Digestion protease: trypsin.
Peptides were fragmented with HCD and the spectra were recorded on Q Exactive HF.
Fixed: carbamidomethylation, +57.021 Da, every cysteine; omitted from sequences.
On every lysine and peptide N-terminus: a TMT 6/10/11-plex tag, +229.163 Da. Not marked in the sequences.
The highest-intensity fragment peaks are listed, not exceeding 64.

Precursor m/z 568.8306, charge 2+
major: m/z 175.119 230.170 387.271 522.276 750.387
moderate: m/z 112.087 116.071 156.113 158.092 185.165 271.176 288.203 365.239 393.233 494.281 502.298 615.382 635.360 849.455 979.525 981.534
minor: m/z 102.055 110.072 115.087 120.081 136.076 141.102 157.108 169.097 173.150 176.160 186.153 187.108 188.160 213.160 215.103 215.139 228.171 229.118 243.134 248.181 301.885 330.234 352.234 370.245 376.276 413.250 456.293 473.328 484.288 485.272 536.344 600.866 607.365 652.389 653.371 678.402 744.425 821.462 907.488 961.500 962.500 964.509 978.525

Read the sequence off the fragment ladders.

For the precursor at m/z 568.8306 in charge state 2+, the neutral mass is 1135.647 Da.

y ions, from the C-terminus, starting at water plus a proton (19.018):
y1 175.119: +156.101 = R
y2 288.203: +113.084 = L/I
y3 387.271: +99.068 = V
y4 502.298: +115.027 = a gap consistent with D
y5 615.382: +113.084 = L/I
y6 744.425: +129.043 = E
From the last y ion to the whole peptide (MH+): 392.23 = Y with the terminal +229.16

b series, read from the N-terminus, starting from a proton (1.007):
b1 393.233: +392.226 = Y with the terminal +229.16
b2 522.276: +129.043 = E
b3 635.360: +113.084 = L/I
b4 750.387: +115.027 = a gap consistent with D
b5 849.455: +99.068 = V
Difference between MH+ less water and the last b ion: 269.19 = a gap that may be L/I + R (this step gives no order)

Result: YEL<115.027>VLR, incomplete where a mass is shown. L stands for leucine or isoleucine, which have the same mass.

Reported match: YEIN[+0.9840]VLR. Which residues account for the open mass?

Gap 115.027 -> N[+0.9840] (115.027)
Whole peptide: calculated 1135.644 Da, measured 1135.647.

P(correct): 0.99
Peak annotations: {"y1": 175.12, "y2": 288.20, "y3": 387.27, "y4": 502.30, "y5": 615.38, "y6": 744.43, "b1": 393.23, "b2": 522.28, "b3": 635.36, "b4": 750.39, "b5": 849.46, "y1-H2O": 157.11, "y1-NH3": 158.09, "y2-NH3": 271.18, "y3-NH3": 370.25, "y4-H2O": 484.29, "y4-NH3": 485.27, "a1": 365.24, "a2": 494.28, "a3": 607.37, "a5": 821.46, "int VL-CO": 185.17, "int N[+0.9840]V-CO": 187.11, "int VL": 213.16, "int N[+0.9840]V": 215.10, "int EI-CO": 215.14, "int IN[+0.9840]": 229.12, "int EI": 243.13, "E immonium": 102.06, "R-NH3 immonium": 112.09, "Y immonium": 136.08, "whole tag": 230.17}